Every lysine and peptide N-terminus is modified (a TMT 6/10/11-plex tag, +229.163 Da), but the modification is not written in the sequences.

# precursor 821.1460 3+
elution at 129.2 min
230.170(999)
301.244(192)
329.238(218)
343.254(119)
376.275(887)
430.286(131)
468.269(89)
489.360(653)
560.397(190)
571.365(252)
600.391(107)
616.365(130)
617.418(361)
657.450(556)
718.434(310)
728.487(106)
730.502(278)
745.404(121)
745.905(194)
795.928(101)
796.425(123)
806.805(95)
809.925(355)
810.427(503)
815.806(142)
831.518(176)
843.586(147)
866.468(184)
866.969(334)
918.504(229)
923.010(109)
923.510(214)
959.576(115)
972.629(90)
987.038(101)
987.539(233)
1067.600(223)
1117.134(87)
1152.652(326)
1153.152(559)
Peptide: VTWYRPTNLEELLQLK (confidence 99%)
Modifications: only the fixed ones | Molecular formula: C109[13C]8H187N25[15N]2O30 | Theoretical neutral mass: 2460.4146 Da | Precursor error: +0.6 ppm | Matched intensity: 66% | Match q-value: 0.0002 | Organism: Drosophila melanogaster | Order not shown by the fragments: Y4-R5, P6-E10
Interpreted peaks: 376.275 = y1+, 489.360 = y2+, 617.418 = y3+, 730.502 = y4+, 843.586 = y5+, 972.629 = y6+, 329.238 = b1+, 430.286 = b2+, 616.365 = b3+, 468.269 = b5++, 745.404 = b10++, 809.925 = b11++, 866.468 = b12++, 923.010 = b13++, 987.038 = b14++, 600.391 = y3-NH3+, 918.504 = b5-NH3+, 301.244 = a1+, 230.170 = cleaved tag, 745.905 = b10++ isotope, 810.427 = b11++ isotope, 866.969 = b12++ isotope, 923.510 = b13++ isotope, 987.539 = b14++ isotope

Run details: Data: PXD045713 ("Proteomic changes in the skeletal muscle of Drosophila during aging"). The sample is from Drosophila melanogaster. Experimental condition: run type: fraction series; strain: w1118; material: thorax (skeletal muscle), male; mixed conditions: age 1 week and 8 weeks; fraction: 13. Protease for the digest: trypsin. The peptide ions were fragmented by HCD; the mass spectrometer was Orbitrap Fusion.